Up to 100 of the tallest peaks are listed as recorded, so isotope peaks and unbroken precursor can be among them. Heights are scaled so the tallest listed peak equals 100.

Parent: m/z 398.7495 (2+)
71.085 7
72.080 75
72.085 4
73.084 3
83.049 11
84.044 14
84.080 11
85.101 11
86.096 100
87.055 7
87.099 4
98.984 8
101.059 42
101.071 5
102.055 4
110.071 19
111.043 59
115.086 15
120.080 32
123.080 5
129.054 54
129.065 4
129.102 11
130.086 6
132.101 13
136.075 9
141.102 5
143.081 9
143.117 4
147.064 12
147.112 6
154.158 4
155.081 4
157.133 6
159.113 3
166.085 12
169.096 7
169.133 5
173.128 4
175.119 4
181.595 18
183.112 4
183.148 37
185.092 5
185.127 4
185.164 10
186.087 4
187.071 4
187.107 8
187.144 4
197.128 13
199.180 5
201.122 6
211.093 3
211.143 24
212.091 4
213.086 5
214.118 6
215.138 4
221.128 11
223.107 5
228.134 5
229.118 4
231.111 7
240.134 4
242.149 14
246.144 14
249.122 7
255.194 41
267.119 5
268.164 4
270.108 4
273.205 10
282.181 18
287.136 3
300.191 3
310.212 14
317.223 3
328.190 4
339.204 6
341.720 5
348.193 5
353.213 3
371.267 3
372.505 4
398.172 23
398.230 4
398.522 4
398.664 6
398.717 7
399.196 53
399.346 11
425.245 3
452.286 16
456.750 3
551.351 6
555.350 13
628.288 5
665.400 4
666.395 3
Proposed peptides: {"AAVPIVNL": "75%"}
Ion assignments:
72.080: imm. V
73.084: imm. V+i
86.096: imm. L/I
87.055: imm. N
87.099: imm. L/I+i
115.086: a2
132.101: y1
143.081: b2
228.134: y2-H2O
229.118: y2-NH3
242.149: b3
246.144: y2
268.164: internal AVP
310.212: internal VPI
328.190: y3-NH3
339.204: b4
452.286: b5
551.351: b6
555.350: y5
665.400: b7

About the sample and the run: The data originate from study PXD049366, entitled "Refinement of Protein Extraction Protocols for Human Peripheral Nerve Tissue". The material is from Homo sapiens. The sample: material: sural nerve tissue, fresh frozen; extract: RIPA buffer then 8 M urea, Bullet Blender; dose: 10000 µg tissue. Digestion was done with trypsin. Tandem mass spectra were obtained on Orbitrap Eclipse by means of HCD fragmentation.